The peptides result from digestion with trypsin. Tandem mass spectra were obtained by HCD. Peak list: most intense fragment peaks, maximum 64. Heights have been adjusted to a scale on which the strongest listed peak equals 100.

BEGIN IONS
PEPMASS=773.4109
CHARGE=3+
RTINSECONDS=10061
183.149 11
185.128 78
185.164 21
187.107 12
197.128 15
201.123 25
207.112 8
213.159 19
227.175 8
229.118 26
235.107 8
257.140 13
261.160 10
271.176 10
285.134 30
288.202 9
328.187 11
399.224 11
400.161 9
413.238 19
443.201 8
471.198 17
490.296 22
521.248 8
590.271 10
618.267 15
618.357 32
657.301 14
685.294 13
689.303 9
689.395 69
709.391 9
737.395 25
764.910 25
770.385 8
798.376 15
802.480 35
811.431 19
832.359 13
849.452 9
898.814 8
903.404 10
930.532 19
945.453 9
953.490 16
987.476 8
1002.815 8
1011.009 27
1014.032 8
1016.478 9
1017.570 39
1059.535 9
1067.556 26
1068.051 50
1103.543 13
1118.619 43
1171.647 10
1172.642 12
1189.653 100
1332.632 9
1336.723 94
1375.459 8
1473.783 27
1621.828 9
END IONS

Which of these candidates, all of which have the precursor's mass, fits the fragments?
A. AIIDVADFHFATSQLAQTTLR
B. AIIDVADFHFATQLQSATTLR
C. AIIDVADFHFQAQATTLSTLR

AIIDVADFHFATSQLAQTTLR (A). Matches among the b and y ions: 17 for A, 13 for B and 10 for C.

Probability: 99%
Peak assignments: 1189.653 is y11; 1336.723 is y12; 185.128 is b2; 689.395 is y6; 1068.051 is y19^2+ 13C; 1118.619 is y10; 1017.570 is y9; 802.480 is y7; 618.357 is y5; 285.134 is int. FH; 1011.009 is y18^2+; 1473.783 is y13; 229.118 is int. ID; 1067.556 is y19^2+; 737.395 is y13^2+; 201.123 is int. ID-CO; 490.296 is y4; 930.532 is y8; 413.238 is b4; 471.198 is int. ADFH; 953.490 is y17^2+; 257.140 is int. FH-CO; 1172.642 is y11-H2O 13C; 328.187 is int. IDV; 399.224 is int. IDVA; 1171.647 is y11-H2O; 271.176 is y2-NH3; 288.202 is y2; 400.161 is int. DFH; 227.175 is int. II